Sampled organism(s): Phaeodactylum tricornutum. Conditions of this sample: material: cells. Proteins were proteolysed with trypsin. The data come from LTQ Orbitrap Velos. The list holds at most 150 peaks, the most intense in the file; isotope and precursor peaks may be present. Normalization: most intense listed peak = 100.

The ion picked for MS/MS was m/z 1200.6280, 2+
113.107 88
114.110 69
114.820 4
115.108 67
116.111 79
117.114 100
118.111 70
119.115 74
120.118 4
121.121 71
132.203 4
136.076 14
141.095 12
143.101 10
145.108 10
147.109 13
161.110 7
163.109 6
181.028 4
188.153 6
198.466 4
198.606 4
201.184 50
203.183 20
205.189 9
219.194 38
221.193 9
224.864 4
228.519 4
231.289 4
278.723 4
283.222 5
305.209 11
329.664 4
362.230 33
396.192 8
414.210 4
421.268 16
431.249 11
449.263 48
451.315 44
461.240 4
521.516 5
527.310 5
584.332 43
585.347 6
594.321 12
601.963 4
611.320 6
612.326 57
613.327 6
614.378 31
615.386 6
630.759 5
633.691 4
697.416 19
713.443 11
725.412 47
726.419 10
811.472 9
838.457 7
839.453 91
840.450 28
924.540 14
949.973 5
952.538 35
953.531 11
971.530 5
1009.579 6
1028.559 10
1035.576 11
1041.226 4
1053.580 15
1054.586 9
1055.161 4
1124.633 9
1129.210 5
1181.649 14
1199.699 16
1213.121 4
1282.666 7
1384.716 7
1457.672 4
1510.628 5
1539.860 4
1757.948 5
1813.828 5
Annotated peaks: 117.114 tag reporter, 839.453 b5, 113.107 tag reporter, 116.111 tag reporter, 119.115 tag reporter, 121.121 tag reporter, 118.111 tag reporter, 114.110 tag reporter, 115.108 tag reporter, 612.326 b3, 449.263 b2, 725.412 b4, 451.315 y1, 584.332 a3, 952.538 b6, 362.230 b1, 614.378 y2, 840.450 b5 isotope, 697.416 a4, 421.268 a2, 1053.580 b7, 136.076 imm Y, 924.540 a6, 1181.649 b9, 594.321 b3-H2O, 713.443 y3, 305.209 tag ion, 1035.576 b7-H2O, 431.249 b2-H2O, 726.419 b4 isotope, 1124.633 b8, 1054.586 b7 isotope, 1384.716 y10-CH4SO, 613.327 b3 isotope, 615.386 y2 isotope, 971.530 y5, 120.118 tag reporter
Candidate peptides:
  (+304.21)-GSYLNITAGTM(+15.99)EEVYK(+304.21), probability 0.99
Mods: an iTRAQ 8-plex tag on the N-terminus, oxidation on M11 and an iTRAQ 8-plex tag on K16 | Elemental formula: C92[13C]14H170N24[15N]2O34S | Error: -3.7 ppm | Matched intensity: 76% | Precursor neutral mass: 2399.241 Da